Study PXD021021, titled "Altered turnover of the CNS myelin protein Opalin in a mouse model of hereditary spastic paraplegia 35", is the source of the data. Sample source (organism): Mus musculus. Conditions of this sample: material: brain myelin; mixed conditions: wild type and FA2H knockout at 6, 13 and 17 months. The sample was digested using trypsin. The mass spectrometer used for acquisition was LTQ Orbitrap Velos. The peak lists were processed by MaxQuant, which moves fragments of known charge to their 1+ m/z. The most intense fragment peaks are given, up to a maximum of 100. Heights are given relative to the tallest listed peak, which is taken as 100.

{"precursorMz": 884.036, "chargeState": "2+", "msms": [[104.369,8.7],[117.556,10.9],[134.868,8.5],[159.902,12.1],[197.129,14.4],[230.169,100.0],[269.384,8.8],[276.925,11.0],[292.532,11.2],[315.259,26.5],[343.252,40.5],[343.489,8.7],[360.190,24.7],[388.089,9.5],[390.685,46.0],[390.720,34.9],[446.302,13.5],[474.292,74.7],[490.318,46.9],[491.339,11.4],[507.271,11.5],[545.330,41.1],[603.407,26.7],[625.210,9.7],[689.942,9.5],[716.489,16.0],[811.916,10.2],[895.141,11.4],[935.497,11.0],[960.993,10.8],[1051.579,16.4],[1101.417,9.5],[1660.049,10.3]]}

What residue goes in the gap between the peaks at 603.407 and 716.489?
The difference is 113.082, which corresponds to leucine or isoleucine (L/I), residue mass 113.084.

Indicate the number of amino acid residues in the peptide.
12 residues in total.

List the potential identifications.
  (tmt)-IMAPVYFILGGK(tmt), 99%

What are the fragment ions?
PV internal (197.13) | whole tag (230.17) | a1+ (315.26) | b1+ (343.25) | PVY internal (360.19) | a2+ (446.30) | b2+ (474.29) | y3+ (490.32) | b3+ (545.33) | y4+ (603.41) | y5+ (716.49) | b7+ (1051.58)

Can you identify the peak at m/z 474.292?
The signal at m/z 474.292 is annotated b2+: the first 2 residues (IM), charge 1+.

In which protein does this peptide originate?
Acid ceramidase (Asah1, Q9WV54), residues 274 to 285.